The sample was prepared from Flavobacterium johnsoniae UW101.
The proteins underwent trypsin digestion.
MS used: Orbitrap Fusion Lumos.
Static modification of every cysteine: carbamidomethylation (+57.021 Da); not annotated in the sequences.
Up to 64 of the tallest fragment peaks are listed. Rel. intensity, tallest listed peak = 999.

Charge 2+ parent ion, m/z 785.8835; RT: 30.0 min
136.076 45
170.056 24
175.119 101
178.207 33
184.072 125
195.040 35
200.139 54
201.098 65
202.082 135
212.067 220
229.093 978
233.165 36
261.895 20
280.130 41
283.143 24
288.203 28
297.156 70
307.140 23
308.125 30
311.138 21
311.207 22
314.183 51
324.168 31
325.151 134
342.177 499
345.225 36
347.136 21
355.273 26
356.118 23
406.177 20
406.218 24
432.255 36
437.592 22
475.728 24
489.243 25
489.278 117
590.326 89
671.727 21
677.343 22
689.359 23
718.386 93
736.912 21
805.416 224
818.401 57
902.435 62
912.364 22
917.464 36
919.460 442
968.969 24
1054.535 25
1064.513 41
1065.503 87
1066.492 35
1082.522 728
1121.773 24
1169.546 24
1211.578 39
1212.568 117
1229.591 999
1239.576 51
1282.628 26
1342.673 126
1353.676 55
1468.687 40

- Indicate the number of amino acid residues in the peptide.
  Residue count: 14.

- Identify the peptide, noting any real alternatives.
  NNIFYNSQTGSGLR - confident, 99%

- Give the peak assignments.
  136.076 -> immonium Y, 175.119 -> y1, 184.072 -> internal NS-H2O, 201.098 -> a2, 202.082 -> internal NS, 212.067 -> b2-NH3, 229.093 -> b2, 283.143 -> internal FY-CO, 288.203 -> y2, 311.138 -> internal FY, 314.183 -> a3, 324.168 -> b3-H2O, 325.151 -> b3-NH3, 342.177 -> b3, 345.225 -> y3, 432.255 -> y4, 489.243 -> b4, 489.278 -> y5, 590.326 -> y6, 718.386 -> y7, 805.416 -> y8, 902.435 -> y9-NH3, 919.460 -> y9, 1064.513 -> y10-H2O, 1065.503 -> y10-NH3, 1082.522 -> y10, 1211.578 -> y11-H2O, 1212.568 -> y11-NH3, 1229.591 -> y11, 1342.673 -> y12

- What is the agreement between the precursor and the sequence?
  The m/z calculates to 785.8841, so the error is -0.7 ppm.

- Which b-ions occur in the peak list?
  b2, b3 and b4.

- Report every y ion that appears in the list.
  y1, y2, y3, y4, y5, y6, y7, y8, y9, y10, y11 and y12.